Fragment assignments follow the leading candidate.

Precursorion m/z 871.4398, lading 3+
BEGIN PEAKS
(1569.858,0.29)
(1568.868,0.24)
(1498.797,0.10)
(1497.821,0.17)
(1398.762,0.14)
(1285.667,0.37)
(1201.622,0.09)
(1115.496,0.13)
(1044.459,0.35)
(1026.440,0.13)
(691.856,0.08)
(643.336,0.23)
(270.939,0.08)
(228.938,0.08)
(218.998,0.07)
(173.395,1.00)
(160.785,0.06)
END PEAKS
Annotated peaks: y11 at 1044.459 | y12 +A at 1115.496 | b11 at 1285.667 | b11++ at 643.336 | b12 +I at 1398.762 | b13 +V at 1497.821 | b14 +A at 1568.868 | y11-H2O at 1026.440
Candidate sequences:
  LTTDLLDRIDEIVAPGQTIGDDGNA 60%
  none of these 40%
Measured neutral mass: 2611.298 Da

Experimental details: Origin (species): Ferrimicrobium acidiphilum DSM 19497. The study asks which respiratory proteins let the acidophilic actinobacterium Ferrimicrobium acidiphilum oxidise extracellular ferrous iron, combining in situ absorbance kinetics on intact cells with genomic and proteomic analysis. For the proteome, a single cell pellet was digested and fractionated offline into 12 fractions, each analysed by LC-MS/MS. Experimental condition: run type: fraction series; strain: DSM 19497; material: cells; fraction: basic reverse phase fraction 11. The protease used was trypsin. Note that the data were acquired on Orbitrap Fusion with HCD fragmentation.